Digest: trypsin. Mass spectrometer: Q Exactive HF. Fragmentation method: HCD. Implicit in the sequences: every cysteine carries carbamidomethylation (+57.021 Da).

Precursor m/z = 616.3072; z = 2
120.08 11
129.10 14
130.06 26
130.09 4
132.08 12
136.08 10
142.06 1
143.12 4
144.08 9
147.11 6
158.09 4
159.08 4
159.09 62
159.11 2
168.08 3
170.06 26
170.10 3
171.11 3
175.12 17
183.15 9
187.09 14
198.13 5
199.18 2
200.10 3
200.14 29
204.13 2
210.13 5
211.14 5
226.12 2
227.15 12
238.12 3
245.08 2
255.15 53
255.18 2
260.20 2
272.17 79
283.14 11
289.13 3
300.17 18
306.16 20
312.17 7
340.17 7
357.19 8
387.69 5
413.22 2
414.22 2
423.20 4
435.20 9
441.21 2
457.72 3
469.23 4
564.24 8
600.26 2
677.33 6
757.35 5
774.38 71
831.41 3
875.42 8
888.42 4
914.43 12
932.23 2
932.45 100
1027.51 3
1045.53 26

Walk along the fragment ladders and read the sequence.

The precursor m/z of 616.3072 at charge 2+ translates to a neutral mass of 1230.600 Da.

Beginning at water plus a proton (19.018), read the y ions from the C-terminus:
y1 175.12: +156.10 = R
y2 306.16: +131.04 = M
y3 435.20: +129.04 = E
y4 564.24: +129.04 = E
y5 677.33: +113.09 = L/I
y6 774.38: +97.05 = P
y7 875.42: +101.04 = T
y8 932.45: +57.03 = G
y9 1045.53: +113.08 = L/I
The gap from the last y ion to the whole peptide (MH+) is 186.08, which corresponds to W

Here is the b series, read from the N-terminus and starting from a proton (1.007):
b2 300.17: +299.16 = a gap, perhaps L/I + W
b3 357.19: +57.02 = G

The peptide matched here is WLGTPIEEMR; its mass is calculated as 1230.607 Da. Caveat: nothing in these steps tells L from I.

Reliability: near certain, 99%
Peak annotations:
143.12	int(LG-CO)
158.09	y1-NH3
159.08	int(GT)
159.09	W immonium
171.11	int(LG)
175.12	y1
183.15	int(PI-CO)
211.14	int(PI)
272.17	a2
289.13	y2-NH3
300.17	b2
306.16	y2
357.19	b3
387.69	y6²⁺
435.20	y3
457.72	y8-H2O²⁺
469.23	int(PIEE)
564.24	y4
600.26	int(PIEEM)
677.33	y5
757.35	y6-NH3
774.38	y6
875.42	y7
914.43	y8-H2O
932.45	y8
1027.51	y9-H2O
1045.53	y9